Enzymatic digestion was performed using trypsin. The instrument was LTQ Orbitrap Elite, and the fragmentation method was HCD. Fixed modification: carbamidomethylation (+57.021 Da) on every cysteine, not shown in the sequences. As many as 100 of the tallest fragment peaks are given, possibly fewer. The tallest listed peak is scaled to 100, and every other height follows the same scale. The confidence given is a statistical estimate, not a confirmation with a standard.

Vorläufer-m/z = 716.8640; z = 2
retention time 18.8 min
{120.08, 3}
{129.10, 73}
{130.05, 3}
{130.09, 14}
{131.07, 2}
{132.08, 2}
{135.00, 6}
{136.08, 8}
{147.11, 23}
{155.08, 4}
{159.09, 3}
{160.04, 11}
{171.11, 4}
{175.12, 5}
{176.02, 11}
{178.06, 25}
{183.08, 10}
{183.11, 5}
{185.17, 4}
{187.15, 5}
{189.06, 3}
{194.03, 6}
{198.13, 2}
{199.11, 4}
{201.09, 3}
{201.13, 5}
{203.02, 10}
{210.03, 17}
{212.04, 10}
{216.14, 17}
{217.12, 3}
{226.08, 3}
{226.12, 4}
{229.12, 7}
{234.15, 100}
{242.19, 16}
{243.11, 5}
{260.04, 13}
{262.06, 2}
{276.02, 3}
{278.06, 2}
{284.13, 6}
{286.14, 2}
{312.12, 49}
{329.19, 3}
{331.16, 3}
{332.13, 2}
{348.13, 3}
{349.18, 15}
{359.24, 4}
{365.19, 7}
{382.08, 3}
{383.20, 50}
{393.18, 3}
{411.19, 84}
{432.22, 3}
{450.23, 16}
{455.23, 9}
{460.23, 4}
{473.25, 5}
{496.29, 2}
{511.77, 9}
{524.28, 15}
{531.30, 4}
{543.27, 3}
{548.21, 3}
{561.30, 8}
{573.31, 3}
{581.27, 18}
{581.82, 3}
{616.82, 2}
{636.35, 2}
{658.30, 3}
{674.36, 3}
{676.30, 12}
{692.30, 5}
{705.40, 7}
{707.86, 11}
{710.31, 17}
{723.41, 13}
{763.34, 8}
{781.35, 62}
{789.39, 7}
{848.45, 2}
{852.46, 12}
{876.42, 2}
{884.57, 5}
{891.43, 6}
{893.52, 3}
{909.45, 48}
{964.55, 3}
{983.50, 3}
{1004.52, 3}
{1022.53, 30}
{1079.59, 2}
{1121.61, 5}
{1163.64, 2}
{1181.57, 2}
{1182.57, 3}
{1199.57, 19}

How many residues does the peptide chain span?
Number of residues: 13.

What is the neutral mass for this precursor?
1431.713 Da, where the mass equals 2 times (m/z − 1.00728).

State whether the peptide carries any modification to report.
Yes, it bears cyclisation to pyroglutamate on the N-terminus.

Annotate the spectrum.
y1 = 147.11, y2 = 234.15, y3 = 349.18, y4 = 450.23, y5 = 581.27, y6 = 710.31, y7 = 781.35, y8 = 909.45, y8²⁺ = 455.23, y9 = 1022.53, y9²⁺ = 511.77, y10 = 1121.61, b2 = 183.08, b3 = 312.12, b4 = 411.19, b5 = 524.28, b7 = 723.41, b8 = 852.46, b9 = 983.50, b11 = 1199.57, y1-H2O = 129.10, y1-NH3 = 130.09, y2-H2O = 216.14, y2-NH3 = 217.12, y3-H2O = 331.16, y4-H2O = 432.22, y6-H2O = 692.30, y7-H2O = 763.34, y8-H2O = 891.43, y9-H2O = 1004.52, y11-H2O²⁺ = 616.82, b4-H2O = 393.18, b7-H2O = 705.40, b11-H2O = 1181.57, a2 = 155.08, a3 = 284.13, a4 = 383.20, a5 = 496.29, parent-H2O²⁺ = 707.86, internal-AE = 201.09, internal-EV-CO = 201.13, internal-EV = 229.12, internal-LK = 242.19, internal-KAE = 329.19, internal-AEM = 332.13, internal-MTD = 348.13, internal-KAEM = 460.23

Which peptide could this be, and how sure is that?
[Gln->pyro-Glu]-QAEVLKAEMTDSK
Certainty: fairly high
Other contenders: -

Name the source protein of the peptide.
Nonsense-mediated mRNA decay factor SMG7 (Smg7, Q5RJH6), residues 11 to 23.

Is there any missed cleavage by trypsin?
The missed-cleavage count is 1, with no cut after K6.

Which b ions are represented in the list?
b2, b3, b4, b5, b7, b8, b9 and b11.